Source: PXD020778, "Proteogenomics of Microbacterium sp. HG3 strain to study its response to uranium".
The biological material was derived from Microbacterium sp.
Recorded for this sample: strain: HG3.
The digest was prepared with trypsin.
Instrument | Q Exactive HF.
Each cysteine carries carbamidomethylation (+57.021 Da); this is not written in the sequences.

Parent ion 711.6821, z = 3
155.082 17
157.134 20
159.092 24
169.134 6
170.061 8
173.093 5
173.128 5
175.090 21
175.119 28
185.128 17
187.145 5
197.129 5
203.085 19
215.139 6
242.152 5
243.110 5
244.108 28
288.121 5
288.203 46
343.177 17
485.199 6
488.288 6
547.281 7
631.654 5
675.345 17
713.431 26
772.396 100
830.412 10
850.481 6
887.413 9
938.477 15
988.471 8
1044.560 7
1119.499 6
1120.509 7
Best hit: MATGEVLGALAMTDPGAGSDLR
Reliability: 90%
Calculated monoisotopic mass: 2132.0242 Da
Mass error: +0.1 ppm
Share of listed intensity explained: 67%
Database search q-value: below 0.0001
Order not fixed by the main ion series: M1-A2, T3-A9, L10-A11, G16-A17, G18-D20
What each peak is: 175.119 = y1 | 288.203 = y2 | 547.281 = y5 | 675.345 = y7 | 772.396 = y8 | 887.413 = y9 | 988.471 = y10 | 1119.499 = y11 | 203.085 = b2 | 830.412 = b9 | 175.090 = a2 | 155.082 = PG internal | 157.134 = AL-28 internal | 173.093 = AT internal | 185.128 = AL internal | 242.152 = LGA internal | 288.121 = TGE internal | 485.199 = PGAGSD internal | 1120.509 = y11 isotope